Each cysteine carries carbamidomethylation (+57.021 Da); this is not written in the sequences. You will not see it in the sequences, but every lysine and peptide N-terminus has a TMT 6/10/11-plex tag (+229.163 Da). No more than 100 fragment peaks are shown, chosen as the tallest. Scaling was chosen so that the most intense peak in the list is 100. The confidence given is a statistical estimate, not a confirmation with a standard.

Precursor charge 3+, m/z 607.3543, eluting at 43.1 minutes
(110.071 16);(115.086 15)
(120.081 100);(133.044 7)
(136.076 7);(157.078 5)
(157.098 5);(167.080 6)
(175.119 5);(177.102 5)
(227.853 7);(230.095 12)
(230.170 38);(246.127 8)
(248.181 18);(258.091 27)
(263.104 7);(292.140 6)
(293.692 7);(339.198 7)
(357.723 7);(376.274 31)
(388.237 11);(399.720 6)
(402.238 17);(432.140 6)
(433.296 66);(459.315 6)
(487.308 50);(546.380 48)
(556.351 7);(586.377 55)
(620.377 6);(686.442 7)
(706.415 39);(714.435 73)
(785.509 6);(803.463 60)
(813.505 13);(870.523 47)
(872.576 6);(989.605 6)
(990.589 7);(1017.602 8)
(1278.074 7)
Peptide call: ASVVQVGFPCLGK
Confidence: confident, 99%
Calculated monoisotopic mass: 1819.0432 Da
Intensity explained: 80%
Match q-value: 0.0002
Protein match: Wnt inhibitory factor 1 (WIF1, Q9Y5W5)
Organism: Homo sapiens
Measured neutral mass: 1819.041 Da
Order not fixed by the main ion series: A1-S2
Fragment matches: 120.081 is immonium F, 133.044 is immonium C(cam), 157.098 is int VG, 230.095 is int PC-CO, 230.170 is tag ion, 258.091 is int PC, 376.274 is y1, 388.237 is b2, 402.238 is y5++, 433.296 is y2, 459.315 is a3, 487.308 is b3, 546.380 is y3, 586.377 is b4, 686.442 is a5, 706.415 is y4, 714.435 is b5, 785.509 is a6, 803.463 is y5, 813.505 is b6, 870.523 is b7, 1017.602 is b8

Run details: Sample from Homo sapiens. Experimental condition: material: vitreous humor. Digest: trypsin. Instrument: Orbitrap Exploris 480; fragmentation: HCD.